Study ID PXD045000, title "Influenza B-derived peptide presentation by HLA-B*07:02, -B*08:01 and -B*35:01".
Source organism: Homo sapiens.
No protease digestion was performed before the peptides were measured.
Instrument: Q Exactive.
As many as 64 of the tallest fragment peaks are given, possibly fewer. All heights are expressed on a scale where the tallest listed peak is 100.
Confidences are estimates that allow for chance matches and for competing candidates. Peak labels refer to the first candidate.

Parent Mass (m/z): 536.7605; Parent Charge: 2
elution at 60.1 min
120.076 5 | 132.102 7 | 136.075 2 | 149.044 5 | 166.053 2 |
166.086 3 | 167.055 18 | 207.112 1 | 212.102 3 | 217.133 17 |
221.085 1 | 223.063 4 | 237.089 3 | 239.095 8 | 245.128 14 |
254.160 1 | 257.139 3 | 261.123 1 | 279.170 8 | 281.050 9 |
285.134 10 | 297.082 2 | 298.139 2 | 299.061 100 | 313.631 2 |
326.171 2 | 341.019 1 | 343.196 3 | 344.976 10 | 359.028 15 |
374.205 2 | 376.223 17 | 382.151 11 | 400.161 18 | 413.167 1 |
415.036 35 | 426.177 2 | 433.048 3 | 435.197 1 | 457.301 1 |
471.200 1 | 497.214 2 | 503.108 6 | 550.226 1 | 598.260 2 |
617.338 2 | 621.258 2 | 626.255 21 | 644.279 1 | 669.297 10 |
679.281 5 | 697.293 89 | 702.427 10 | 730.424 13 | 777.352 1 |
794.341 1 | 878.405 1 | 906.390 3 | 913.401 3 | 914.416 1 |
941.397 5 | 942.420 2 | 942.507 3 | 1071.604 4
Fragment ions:
y1 132.10
y2 279.17
y3 376.22
b2 285.13
b3 400.16
b4 497.21
b5 626.26
b5 2+ 313.63
b6 697.29
b7 794.34
b3-H2O 382.15
b6-H2O 679.28
a2 257.14
a5 598.26
a6 669.30
int PEA 298.14
int DPEA 413.17
Hits: {"HFDPEAPFL": "very strong"}
Mods: none
Formula: C52H69N11O14
Theoretical neutral mass: 1071.5025 Da
Backbone bonds with an ion: 7 of 8
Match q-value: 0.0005
Protein: Alpha-mannosidase 2x (MAN2A2, P49641)